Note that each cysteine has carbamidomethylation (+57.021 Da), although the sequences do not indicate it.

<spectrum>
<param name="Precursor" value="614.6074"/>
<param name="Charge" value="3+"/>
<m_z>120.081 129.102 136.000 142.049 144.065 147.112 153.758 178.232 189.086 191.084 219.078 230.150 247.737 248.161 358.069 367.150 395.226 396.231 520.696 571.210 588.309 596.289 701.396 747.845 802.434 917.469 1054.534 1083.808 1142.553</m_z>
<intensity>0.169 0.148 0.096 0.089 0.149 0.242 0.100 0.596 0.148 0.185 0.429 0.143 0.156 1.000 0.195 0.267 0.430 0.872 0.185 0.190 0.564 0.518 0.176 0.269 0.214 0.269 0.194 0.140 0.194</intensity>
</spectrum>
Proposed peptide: DTMSHTDHDTLANVER
Confidence: probable
Mods: none
Chemical formula: C73H116N24O30S
Calculated mass: 1840.8010 Da
Precursor mass error: -0.3 ppm
Intensity explained: 27%
Bond coverage: 6 of 15
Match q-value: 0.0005
From protein: Centromere protein J (LOC113503179, A0A7E5WL10)
Position in protein: 841-856
Protein's organism: Trichoplusia ni
Order not shown by the fragments: D1-M3, S4-D7, A12-R16
Fragment assignments:
a2	189.086
b9(2+)	520.696
b10(2+)	571.210
y5	588.309
y6	701.396
y13(2+)	747.845
y7	802.434
y8	917.469
y9	1054.534

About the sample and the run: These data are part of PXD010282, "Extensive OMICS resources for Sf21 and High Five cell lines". Species listed for the study: Spodoptera frugiperda and Trichoplusia ni. Peptides were generated by digestion with trypsin. The peak lists were processed by MaxQuant, which moves fragments of known charge to their 1+ m/z.